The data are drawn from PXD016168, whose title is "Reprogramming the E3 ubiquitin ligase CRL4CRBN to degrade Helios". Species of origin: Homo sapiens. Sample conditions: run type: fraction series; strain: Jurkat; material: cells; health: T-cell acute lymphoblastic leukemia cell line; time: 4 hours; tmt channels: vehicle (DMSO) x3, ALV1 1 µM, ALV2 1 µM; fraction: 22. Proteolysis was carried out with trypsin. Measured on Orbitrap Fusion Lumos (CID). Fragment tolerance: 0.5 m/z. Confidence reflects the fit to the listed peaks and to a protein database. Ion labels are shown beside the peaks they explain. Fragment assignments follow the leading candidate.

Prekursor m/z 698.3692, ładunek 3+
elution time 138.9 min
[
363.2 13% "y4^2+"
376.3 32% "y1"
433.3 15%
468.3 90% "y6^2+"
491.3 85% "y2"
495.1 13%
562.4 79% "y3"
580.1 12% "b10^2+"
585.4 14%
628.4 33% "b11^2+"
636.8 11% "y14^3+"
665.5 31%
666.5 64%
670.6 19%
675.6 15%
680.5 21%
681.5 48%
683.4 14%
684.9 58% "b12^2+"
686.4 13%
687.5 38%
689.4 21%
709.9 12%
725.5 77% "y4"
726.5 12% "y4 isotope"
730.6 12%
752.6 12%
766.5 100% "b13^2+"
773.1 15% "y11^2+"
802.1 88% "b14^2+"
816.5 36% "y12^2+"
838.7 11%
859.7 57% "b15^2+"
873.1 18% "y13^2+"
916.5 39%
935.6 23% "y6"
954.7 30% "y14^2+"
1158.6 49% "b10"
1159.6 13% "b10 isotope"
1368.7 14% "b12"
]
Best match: GQYISPFHDIPIYADK[+229.1629]
Assignment confidence: 0.99
Molecular formula: C96[13C]4H146N21[15N]O27
Theoretical neutral mass: 2092.0832 Da
Precursor error: +1.2 ppm
Bond coverage: 10 of 15
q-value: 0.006
From protein: Inorganic pyrophosphatase (PPA1, Q15181)
Species: Homo sapiens
Measured neutral mass: 2092.086 Da
Order not shown by the fragments: G1-Q2, P6-I10